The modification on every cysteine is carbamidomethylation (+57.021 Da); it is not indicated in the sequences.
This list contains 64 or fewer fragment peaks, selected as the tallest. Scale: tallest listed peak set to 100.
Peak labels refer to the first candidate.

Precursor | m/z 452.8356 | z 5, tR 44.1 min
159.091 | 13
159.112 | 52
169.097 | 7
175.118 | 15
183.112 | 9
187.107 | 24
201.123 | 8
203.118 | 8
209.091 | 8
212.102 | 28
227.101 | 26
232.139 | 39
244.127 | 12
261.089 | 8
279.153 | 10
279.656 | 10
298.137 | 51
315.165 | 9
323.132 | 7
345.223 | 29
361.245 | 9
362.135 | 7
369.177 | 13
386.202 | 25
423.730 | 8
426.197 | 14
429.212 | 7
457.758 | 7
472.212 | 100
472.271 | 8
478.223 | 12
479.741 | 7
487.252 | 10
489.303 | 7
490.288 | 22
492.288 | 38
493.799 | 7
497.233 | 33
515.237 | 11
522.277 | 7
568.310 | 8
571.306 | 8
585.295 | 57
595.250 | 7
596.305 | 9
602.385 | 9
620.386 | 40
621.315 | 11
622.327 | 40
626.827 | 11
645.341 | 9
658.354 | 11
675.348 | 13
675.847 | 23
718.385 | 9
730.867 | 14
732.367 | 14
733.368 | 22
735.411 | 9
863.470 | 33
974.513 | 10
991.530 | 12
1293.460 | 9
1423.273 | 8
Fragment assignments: b2 at 169.097; y1 at 175.118; y2 at 232.139; b3 at 298.137; internal QVS at 315.165; y3 at 345.223; b4 at 369.177; internal AQVS at 386.202; y7-NH3(2+) at 423.730; internal PEAQ at 426.197; y4 at 492.288; b5 at 497.233; a6 at 568.310; b6 at 596.305; y5 at 620.386; y10(2+) at 626.827; y11(2+) at 675.348; y11(2+) isotope at 675.847; y6-NH3 at 718.385; y12-NH3(2+) at 730.867; y6 at 735.411; y7 at 863.470; y8-NH3 at 974.513; y8 at 991.530
Sequences that fit:
  APEAQVSVQPNFQQDKFLGR picked at isotope +1 - strong
PTMs: none | Molecular formula: C100H155N29O31 | Theoretical neutral mass: 2258.1444 Da | Explained intensity: 42% | From protein: Prostaglandin-H2 D-isomerase (PTGDS, P41222) | Organism: Homo sapiens | Neutral mass: 2259.142 Da (M+1 peak)

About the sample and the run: The sample derives from Homo sapiens. Sample details: material: urine; method: MStern blot, Q Exactive, 75 min gradient, DDA. The technique used to fragment the peptides was HCD.